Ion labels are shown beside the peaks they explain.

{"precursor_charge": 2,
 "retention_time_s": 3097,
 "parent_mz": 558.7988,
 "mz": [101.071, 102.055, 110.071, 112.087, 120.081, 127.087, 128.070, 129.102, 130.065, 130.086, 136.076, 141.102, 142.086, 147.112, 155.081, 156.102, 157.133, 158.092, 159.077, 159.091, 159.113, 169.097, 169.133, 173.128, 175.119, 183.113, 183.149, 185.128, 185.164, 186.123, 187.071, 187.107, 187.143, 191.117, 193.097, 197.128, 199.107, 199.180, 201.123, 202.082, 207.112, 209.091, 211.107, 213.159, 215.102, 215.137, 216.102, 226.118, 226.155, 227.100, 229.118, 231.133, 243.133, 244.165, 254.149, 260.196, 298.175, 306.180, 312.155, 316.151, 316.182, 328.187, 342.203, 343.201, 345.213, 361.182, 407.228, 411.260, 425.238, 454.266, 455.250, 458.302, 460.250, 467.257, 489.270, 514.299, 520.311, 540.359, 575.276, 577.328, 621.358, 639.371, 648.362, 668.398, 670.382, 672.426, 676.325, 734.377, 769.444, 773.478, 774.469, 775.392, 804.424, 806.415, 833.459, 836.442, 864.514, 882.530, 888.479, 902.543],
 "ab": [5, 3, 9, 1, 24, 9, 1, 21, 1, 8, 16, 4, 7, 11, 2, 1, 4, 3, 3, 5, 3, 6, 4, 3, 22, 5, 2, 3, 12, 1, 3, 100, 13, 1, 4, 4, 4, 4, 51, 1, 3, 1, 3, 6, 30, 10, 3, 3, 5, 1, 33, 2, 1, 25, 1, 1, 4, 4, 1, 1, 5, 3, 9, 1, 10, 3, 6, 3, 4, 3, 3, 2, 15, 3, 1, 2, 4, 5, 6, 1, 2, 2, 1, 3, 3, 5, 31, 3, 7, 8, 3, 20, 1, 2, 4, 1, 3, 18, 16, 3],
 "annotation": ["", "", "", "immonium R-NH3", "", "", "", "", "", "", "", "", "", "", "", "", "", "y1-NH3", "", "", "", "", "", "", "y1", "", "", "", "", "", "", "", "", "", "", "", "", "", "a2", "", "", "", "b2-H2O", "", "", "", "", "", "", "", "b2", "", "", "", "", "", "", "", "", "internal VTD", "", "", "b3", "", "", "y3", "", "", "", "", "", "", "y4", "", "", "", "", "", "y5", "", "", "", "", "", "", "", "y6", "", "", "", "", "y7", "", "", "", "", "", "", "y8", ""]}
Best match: DILVTDVADR
Estimated confidence: 99%
Modified residues: none | Theoretical neutral mass: 1115.5823 Da | Cleavages seen: 7 of 9 | Protein match: DNA-directed RNA polymerase I subunit RPA1 (RpI1, P91875) | Residues: 780-789 | Species: Drosophila melanogaster | Order not shown by the fragments: D1-I2, A8-D9

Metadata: In terms of species, the sample is from Drosophila melanogaster. Digestion protease: trypsin. Spectra were acquired by HCD fragmentation; the instrument was Q Exactive.